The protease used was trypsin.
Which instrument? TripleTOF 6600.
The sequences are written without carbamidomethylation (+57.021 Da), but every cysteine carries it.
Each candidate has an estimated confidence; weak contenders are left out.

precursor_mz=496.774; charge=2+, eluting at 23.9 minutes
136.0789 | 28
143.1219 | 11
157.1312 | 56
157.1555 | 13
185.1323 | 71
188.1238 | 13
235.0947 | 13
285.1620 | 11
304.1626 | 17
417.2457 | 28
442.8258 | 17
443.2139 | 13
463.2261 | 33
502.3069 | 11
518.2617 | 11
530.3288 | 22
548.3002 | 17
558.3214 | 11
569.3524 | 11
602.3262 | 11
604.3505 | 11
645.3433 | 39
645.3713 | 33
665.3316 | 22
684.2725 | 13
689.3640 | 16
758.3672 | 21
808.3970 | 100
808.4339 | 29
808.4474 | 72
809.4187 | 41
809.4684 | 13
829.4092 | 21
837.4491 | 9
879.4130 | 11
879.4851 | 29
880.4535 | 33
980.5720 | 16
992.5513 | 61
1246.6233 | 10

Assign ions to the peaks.
a2 at 157.1312, b2 at 185.1323, y2 at 304.1626, y3 at 417.2457, b4 at 463.2261, y4 at 530.3288, y5 at 645.3433, b6 at 689.3640, y6 at 808.4339, y7 at 879.4851, p at 992.5513

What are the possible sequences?
LAYDIIER
How sure: 99%

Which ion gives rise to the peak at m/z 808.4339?
m/z 808.4339 = y6; the last 6 residues (YDIIER), charge 1+.

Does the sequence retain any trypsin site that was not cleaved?
No.

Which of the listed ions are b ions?
b2, b4 and b6.